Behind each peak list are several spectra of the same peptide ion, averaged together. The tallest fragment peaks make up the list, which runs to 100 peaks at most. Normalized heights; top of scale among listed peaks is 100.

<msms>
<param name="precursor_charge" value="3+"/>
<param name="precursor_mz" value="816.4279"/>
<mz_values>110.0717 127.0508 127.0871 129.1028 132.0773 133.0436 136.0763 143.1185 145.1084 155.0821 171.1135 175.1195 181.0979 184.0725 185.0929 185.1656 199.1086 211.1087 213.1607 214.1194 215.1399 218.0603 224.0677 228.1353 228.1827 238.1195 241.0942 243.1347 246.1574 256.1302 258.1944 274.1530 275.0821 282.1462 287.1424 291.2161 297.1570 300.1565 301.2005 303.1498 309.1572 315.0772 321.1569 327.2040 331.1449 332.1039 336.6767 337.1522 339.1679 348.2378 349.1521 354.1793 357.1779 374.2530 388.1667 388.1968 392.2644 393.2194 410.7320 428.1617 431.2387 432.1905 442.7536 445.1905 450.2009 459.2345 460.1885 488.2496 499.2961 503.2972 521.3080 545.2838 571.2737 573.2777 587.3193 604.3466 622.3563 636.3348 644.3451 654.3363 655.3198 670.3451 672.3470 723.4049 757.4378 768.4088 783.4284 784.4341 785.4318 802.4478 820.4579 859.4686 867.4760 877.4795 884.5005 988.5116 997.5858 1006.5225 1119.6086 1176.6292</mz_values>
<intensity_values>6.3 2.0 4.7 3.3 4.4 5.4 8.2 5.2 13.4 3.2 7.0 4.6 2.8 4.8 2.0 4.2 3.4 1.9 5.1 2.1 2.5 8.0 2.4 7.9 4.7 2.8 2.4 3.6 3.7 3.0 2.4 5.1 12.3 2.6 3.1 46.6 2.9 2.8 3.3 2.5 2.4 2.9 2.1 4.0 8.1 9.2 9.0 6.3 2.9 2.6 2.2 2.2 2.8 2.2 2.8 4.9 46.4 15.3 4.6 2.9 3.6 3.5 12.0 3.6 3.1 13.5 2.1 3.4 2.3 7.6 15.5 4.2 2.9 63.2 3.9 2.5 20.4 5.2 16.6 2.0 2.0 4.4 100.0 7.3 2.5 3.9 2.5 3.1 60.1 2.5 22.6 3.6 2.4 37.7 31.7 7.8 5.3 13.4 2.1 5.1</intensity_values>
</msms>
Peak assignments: 291.2161 y1 +K(+144.10), 392.2644 y2 +T, 521.3080 y3 +E, 622.3563 y4 +T, 723.4049 y5 +T, 820.4579 y6 +P, 410.7320 y6 2+, 877.4795 y7 +G, 1006.5225 y8 +E, 1119.6086 y9 +L, 1176.6292 y10 +G, 274.1530 b1 +(+144.10)-E, 388.1968 b2 +N, 459.2345 b3 +A, 573.2777 b4 +N, 672.3470 b5 +V, 785.4318 b6 +I, 884.5005 b7 +V, 997.5858 b8 +L, 374.2530 y2-H2O, 503.2972 y3-H2O, 604.3466 y4-H2O, 802.4478 y6-H2O, 859.4686 y7-H2O, 988.5116 y8-H2O, 654.3363 b5-H2O, 655.3198 b5-NH3, 768.4088 b6-NH3, 867.4760 b7-NH3, 246.1574 a1, 431.2387 a3, 545.2838 a4, 644.3451 a5, 757.4378 a6, 127.0871 GP-CO internal, 143.1185 GL-CO internal, 155.0821 GP internal, 171.1135 GL internal, 181.0979 PT-H2O internal, 185.1656 VI-CO internal, 199.1086 PT internal, 213.1607 VI internal, 214.1194 NV internal, 215.1399 LE-CO internal, 218.0603 C(+57.02)G internal, 228.1353 LN internal, 238.1195 GPT-H2O internal, 243.1347 LE internal, 256.1302 GPT internal, 275.0821 NC(+57.02) internal, 282.1462 GLE-H2O internal, 300.1565 GLE internal, 327.2040 NVI internal, 331.1449 C(+57.02)GL internal, 332.1039 NC(+57.02)G internal, 357.1779 GLEG internal, 388.1667 LNC(+57.02) internal, 445.1905 LNC(+57.02)G internal, 460.1885 C(+57.02)GLE internal, 133.0436 imm. C(cam), 145.1084 intact tag
Sequences that fit:
1. (+144.10)-ENANVIVLNC(+57.02)GLEGPTTETK(+144.10) | near certain, 99%
PTMs: an iTRAQ 4-plex tag on the N-terminus, carbamidomethylation on C10 and an iTRAQ 4-plex tag on K20
Theoretical neutral mass: 2446.2617 Da
Share of listed intensity explained: 82%
Backbone bonds with an ion: 18 of 19

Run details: The sample is from Plasmodium falciparum. Note that fragmentation was by HCD.